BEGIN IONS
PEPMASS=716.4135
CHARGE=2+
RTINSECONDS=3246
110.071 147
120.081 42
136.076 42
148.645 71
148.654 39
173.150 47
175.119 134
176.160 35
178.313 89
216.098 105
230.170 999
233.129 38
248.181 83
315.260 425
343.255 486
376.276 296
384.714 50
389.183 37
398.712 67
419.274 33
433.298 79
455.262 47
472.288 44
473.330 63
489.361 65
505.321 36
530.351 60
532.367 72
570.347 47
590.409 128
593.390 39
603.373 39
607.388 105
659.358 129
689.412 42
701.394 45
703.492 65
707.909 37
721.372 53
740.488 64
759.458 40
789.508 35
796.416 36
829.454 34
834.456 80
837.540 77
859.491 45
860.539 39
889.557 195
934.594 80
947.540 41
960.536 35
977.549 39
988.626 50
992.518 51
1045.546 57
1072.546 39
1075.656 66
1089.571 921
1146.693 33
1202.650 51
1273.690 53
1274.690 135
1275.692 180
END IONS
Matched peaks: {"175.119": "y1 +R", "472.288": "y4 +PLS", "701.394": "y6 +QT", "829.454": "y7 +Q", "992.518": "y8 +Y", "1089.571": "y9 +P", "343.255": "b1 +(+229.16)-I", "603.373": "b3 +PY", "859.491": "b5 +QQ", "960.536": "b6 +T", "455.262": "y4-17", "1072.546": "y9-17", "315.260": "a1", "389.183": "int(PYQ)", "136.076": "immonium Y", "230.170": "tag ion"}
Top candidate: (+229.16)-IPYQQTPLSR, firm, 99%
Modifications: a TMT 6/10/11-plex tag on the N-terminus
Formula: C62[13C]4H107N16[15N]O18
Matched intensity: 49%
Backbone bonds with an ion: 7 of 9
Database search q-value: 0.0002
Order taken from the database: P7-S9

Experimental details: The sample derives from Arabidopsis thaliana. Conditions of this sample: strain: Col-4; material: seedlings; genotype: wild type; medium: half-strength Murashige and Skoog, 1% sucrose, agar; fraction: 5. The peptides result from digestion with trypsin. MS instrument: Orbitrap Fusion Lumos | fragmentation: HCD.